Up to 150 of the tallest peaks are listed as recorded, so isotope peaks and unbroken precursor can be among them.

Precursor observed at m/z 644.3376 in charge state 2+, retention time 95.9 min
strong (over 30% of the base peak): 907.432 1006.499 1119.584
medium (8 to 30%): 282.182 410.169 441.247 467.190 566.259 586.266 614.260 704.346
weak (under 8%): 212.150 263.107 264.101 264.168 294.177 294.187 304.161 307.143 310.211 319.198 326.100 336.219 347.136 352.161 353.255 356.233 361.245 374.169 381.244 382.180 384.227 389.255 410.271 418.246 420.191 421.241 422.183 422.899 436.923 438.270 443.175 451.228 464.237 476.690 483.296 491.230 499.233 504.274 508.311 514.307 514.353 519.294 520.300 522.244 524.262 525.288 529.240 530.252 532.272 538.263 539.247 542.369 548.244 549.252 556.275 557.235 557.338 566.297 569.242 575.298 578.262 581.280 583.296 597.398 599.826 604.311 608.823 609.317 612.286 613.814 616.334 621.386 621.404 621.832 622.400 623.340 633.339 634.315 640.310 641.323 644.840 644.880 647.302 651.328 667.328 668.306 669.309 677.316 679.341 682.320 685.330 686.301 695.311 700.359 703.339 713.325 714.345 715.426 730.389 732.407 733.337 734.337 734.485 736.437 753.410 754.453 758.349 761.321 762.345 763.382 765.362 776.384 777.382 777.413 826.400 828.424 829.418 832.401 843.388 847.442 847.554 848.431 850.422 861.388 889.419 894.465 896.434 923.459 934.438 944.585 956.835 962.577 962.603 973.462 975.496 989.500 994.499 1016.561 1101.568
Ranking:
- APLVGFFDFFK - confident
Molecular formula: C67H90N12O14 | Monoisotopic mass: 1286.6699 Da | Precursor error: -7.2 ppm | Bonds covered: 9 of 10 | Measured neutral mass: 1286.661 Da
Assigned peaks:
y7: 907.43
y8: 1006.50
y9: 1119.58
internal GFFD: 467.19
y3: 441.25
internal FFD: 410.17
b3: 282.18
y5: 703.34
y6: 850.42
y4: 556.28
internal PLV: 310.21
b4: 381.24
b9: 994.50
y5-H2O: 685.33
y10^2: 608.82
internal GFF: 352.16
y2: 294.18
internal FFDF: 557.24
a4: 353.26
y4-NH3: 539.25
y10-H2O^2: 599.83
b8-H2O: 829.42
y7-H2O: 889.42
b3-H2O: 264.17
b5: 438.27
y9-H2O: 1101.57
y6-H2O: 832.40
b8: 847.44
y4-H2O: 538.26
b7: 732.41

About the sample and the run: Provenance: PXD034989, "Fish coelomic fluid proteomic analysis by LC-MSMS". Protein cleavage by trypsin. Instrument used: timsTOF Pro.